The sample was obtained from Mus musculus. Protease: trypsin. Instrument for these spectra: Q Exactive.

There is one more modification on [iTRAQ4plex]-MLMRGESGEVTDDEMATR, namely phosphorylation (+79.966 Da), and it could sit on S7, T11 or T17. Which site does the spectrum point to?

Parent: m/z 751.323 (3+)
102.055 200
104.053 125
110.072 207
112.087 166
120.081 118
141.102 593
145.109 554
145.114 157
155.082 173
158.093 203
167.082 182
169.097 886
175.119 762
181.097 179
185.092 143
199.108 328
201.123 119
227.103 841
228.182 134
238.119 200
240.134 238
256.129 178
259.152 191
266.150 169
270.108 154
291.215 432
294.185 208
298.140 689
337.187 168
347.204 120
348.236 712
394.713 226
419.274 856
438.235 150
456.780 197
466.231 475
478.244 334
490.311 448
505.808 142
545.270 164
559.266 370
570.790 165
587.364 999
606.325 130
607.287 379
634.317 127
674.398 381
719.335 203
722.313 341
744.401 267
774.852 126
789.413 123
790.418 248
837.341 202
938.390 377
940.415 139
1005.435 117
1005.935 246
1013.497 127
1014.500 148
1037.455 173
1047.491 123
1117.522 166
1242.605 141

The answer is S7, corresponding to [iTRAQ4plex]-MLMRGES[Phospho]GEVTDDEMATR. The observation of y8 at 938.390 and y9 at 1037.455 is consistent with S7 and inconsistent with T11. Judged by y5 at 607.287, y6 at 722.313 and y8 at 938.390, the fit is to S7 and not to T17.

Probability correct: 0.99
Assigned peaks:
m/z 175.119: y1
m/z 145.109: intact tag
m/z 466.231: b7-H3PO4(2+)
m/z 607.287: y5
m/z 938.390: y8
m/z 559.266: b9-H3PO4(2+)
m/z 722.313: y6
m/z 478.244: y4
m/z 158.093: y1-NH3
m/z 837.341: y7
m/z 102.055: immonium E
m/z 1037.455: y9
m/z 112.087: immonium R-NH3
m/z 1117.522: b9-H3PO4
m/z 104.053: immonium M
m/z 347.204: y3